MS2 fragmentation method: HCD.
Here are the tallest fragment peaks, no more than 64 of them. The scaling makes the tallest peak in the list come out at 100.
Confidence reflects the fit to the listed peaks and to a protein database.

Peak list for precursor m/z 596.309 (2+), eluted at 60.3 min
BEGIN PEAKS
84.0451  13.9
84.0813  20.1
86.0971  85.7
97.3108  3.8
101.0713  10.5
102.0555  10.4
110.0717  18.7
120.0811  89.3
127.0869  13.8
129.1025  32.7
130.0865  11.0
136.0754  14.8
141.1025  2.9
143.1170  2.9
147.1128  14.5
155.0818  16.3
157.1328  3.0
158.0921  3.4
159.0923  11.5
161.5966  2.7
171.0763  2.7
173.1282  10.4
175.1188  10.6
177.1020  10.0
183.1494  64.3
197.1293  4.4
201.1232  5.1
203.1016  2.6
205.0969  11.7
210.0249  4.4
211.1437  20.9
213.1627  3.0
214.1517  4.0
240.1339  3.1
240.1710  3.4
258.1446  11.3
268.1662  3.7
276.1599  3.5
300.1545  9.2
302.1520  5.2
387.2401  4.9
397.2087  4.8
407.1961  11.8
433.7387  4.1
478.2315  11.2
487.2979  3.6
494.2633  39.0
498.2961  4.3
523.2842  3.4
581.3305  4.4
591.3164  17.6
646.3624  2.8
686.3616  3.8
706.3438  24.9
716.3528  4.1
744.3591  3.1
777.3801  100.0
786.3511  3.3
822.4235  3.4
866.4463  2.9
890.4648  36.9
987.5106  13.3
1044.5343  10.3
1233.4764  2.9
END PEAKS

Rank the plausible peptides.
FGPIADIAMEK, probability 0.99

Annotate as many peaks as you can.
y7 777.3801 | immonium F 120.0811 | immonium L/I 86.0971 | internal PI-CO 183.1494 | y9++ 494.2633 | y8 890.4648 | y1-H2O 129.1025 | y6 706.3438 | internal PI 211.1437 | immonium K-NH3 84.0813 | y5 591.3164 | internal GP 155.0818 | y1 147.1128 | immonium E-H2O 84.0451 | internal GP-CO 127.0869 | y9 987.5106 | y3 407.1961 | b2 205.0969 | y2-H2O 258.1446 | y4 478.2315 | y1-NH3 130.0865 | immonium E 102.0555 | y10 1044.5343 | a2 177.1020 | internal IAD 300.1545 | b3 302.1520 | internal PIAD 397.2087 | internal PIADIA 581.3305 | internal GPI 268.1662

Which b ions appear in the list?
b2 and b3.